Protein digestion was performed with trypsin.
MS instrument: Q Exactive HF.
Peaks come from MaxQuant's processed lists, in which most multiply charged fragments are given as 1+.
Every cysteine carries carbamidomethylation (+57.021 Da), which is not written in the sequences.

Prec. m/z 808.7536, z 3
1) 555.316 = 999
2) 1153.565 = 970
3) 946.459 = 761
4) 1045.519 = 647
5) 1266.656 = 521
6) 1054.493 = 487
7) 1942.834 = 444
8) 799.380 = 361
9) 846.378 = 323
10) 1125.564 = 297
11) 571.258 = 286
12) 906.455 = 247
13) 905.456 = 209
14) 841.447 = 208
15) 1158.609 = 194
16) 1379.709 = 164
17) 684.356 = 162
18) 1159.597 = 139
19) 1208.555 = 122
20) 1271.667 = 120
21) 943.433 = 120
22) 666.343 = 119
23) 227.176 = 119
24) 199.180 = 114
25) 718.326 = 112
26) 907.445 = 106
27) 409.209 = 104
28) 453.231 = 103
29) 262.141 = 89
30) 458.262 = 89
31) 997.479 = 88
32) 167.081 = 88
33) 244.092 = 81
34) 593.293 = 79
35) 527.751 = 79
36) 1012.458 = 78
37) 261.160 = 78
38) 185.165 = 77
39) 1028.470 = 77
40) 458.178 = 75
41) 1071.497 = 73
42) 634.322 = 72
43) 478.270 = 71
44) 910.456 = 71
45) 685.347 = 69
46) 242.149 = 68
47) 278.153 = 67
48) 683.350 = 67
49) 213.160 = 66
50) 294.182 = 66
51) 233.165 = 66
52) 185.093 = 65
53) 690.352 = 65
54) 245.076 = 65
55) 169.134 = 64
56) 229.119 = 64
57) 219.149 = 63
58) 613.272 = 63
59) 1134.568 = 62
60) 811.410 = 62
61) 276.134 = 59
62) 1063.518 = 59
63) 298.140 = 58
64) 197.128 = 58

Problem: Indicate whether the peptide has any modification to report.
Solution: No, none to report.

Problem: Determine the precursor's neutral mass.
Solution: It is 2423.239 Da, since (m/z − 1.00728) × 3 gives that value.

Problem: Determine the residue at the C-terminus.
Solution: That is lysine (K).

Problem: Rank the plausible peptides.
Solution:
* FHGILDQGEGVLIVFDEPPVDK | confident

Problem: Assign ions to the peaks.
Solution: 262.141 (y2); 458.262 (y4); 555.316 (y5); 684.356 (y6); 799.380 (y7); 946.459 (y8); 1045.519 (y9); 1158.609 (y10); 1271.667 (y11); 683.350 (b6); 811.410 (b7); 997.479 (b9); 1054.493 (b10); 527.751 (b10++); 1153.565 (b11); 1266.656 (b12); 1379.709 (b13); 666.343 (y6-H2O); 1125.564 (a11); 169.134 (int(PV-CO)); 185.165 (int(VL-CO)); 197.128 (int(PV)); 199.180 (int(IL-CO)); 213.160 (int(VL)); 227.176 (int(IL)); 229.119 (int(LD)); 244.092 (int(DQ)); 245.076 (int(DE)); 294.182 (int(PPV)); 409.209 (int(PPVD))

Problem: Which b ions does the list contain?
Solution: b6, b7, b9, b10, b11, b12 and b13.

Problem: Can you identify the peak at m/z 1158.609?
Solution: m/z 1158.609: y10, the last 10 residues (IVFDEPPVDK), charge 1+.

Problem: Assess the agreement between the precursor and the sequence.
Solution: The m/z should be 808.7530 in theory, so the error is +0.7 ppm.

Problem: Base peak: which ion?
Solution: The identity of the m/z 555.316 peak is y5: the last 5 residues (PPVDK), charge 1+.